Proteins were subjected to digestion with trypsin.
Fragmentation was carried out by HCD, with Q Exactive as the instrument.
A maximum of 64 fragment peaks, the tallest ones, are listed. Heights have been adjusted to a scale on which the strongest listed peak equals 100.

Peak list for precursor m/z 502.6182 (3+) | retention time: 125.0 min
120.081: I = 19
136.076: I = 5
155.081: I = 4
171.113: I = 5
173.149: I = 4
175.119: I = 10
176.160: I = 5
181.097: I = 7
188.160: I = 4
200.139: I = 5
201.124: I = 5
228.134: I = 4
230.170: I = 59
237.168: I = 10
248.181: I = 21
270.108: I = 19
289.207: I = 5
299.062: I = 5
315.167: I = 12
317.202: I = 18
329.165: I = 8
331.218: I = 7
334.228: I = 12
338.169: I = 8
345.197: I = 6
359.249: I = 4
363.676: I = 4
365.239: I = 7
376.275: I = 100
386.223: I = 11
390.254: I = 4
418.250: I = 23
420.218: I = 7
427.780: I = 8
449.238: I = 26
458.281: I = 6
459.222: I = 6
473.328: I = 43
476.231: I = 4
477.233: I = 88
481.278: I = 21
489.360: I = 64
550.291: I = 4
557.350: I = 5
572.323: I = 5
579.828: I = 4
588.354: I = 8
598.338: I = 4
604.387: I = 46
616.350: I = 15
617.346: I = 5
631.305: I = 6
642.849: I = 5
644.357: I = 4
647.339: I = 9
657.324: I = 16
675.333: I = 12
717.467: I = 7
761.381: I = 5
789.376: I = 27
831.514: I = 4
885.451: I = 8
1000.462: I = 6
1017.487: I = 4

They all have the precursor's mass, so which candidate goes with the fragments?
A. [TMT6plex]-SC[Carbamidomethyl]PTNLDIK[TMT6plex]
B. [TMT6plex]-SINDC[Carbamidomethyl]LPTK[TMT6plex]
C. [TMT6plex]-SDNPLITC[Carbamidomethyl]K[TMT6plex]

A
For the b and y ions, the match counts are 10 for A, 2 for B and 2 for C.

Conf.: 99%
Peak assignments:
ion	m/z
NL-28 internal	200.139
NL internal	228.134
whole tag	230.170
a_1	289.207
b_1	317.202
y_1-17	359.249
y_1	376.275
a_2	449.238
b_2-18	459.222
b_2	477.233
y_2	489.360
y_3	604.387
a_4	647.339
b_4-18	657.324
b_4	675.333
y_4	717.467
a_5	761.381
b_5	789.376
y_5	831.514
b_7-17	1000.462
b_7	1017.487